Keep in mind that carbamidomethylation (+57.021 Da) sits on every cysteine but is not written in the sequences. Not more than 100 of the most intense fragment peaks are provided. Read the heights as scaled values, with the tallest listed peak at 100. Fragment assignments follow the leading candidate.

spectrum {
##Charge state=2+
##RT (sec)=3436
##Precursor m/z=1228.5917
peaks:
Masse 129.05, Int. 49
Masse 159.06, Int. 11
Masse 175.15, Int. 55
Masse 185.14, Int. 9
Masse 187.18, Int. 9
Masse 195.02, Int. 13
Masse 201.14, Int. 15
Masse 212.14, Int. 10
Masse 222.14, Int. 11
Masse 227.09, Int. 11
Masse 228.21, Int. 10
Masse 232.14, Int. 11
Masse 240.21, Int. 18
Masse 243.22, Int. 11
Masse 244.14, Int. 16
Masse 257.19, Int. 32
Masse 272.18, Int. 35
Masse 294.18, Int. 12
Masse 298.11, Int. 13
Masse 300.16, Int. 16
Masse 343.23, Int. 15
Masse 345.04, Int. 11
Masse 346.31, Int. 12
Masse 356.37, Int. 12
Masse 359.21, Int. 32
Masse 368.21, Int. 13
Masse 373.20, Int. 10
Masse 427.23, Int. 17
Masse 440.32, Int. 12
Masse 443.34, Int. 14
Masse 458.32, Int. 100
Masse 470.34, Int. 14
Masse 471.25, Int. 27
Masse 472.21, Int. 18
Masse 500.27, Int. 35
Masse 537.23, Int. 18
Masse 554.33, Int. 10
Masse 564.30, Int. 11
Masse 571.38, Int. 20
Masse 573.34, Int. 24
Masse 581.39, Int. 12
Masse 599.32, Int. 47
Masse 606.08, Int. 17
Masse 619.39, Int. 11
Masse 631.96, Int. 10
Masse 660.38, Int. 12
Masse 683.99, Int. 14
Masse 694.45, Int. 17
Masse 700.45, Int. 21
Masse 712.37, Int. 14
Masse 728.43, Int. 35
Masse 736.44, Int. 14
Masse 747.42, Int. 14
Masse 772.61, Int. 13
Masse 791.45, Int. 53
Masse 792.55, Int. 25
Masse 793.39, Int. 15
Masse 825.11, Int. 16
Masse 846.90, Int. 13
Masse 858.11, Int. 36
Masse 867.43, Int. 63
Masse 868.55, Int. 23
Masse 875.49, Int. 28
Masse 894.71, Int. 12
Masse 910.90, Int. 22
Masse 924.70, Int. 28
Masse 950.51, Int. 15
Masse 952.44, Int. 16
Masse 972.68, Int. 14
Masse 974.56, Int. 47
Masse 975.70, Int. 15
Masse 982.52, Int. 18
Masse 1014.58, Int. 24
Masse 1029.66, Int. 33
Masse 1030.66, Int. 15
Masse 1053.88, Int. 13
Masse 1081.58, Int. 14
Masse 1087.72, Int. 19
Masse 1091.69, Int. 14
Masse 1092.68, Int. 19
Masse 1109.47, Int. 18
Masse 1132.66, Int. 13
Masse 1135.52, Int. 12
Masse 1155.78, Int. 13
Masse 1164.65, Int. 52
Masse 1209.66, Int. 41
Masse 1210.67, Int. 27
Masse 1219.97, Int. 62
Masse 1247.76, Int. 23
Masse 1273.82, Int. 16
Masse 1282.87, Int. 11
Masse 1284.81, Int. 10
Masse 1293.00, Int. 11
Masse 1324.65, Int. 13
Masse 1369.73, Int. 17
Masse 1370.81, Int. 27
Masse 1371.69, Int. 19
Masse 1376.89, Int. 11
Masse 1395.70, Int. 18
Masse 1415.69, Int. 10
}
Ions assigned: {"175.15": "y1+ +R", "272.18": "y2+ +P", "359.21": "y3+ +S", "458.32": "y4+ +V", "573.34": "y5+ +D", "867.43": "y7+ +YM", "982.52": "y8+ +D", "1081.58": "y9+ +V", "1209.66": "y10+ +Q", "1324.65": "y11+ +D", "1395.70": "y12+ +A", "791.45": "y14++ +VS", "1164.65": "y21++", "257.19": "b2+ +KK", "500.27": "b5+ +GGE", "599.32": "b6+ +V", "728.43": "b7+ +E", "875.49": "b8+ +F", "974.56": "b9+ +V", "1132.66": "b11+ +SA", "1247.76": "b12+ +D", "440.32": "y4-H2O+", "240.21": "b2-NH3+", "581.39": "b6-H2O+", "343.23": "a4+", "571.38": "a6+", "700.45": "a7+", "1219.97": "p-H2O++", "868.55": "y7+ isotope", "975.70": "b9+ isotope", "1210.67": "y10+ isotope"}
Candidates:
* KKGGEVEFVSADQVDYMDVSPR (very high, 99%)
Formula: C106H166N28O37S
Monoisotopic mass: 2455.1689 Da
Error: -0.0 ppm
Matched intensity: 48%
Bonds covered: 18 of 21
Protein: DNA-directed RNA polymerase subunit beta (rpoB, P60281)
Organism: Mycolicibacterium smegmatis

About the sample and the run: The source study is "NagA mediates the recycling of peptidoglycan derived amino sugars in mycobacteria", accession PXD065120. The biological material was derived from Mycolicibacterium smegmatis. Enzyme: trypsin. Note that the instrument was Orbitrap Fusion. The fragment scans are low resolution (about ±0.5 m/z).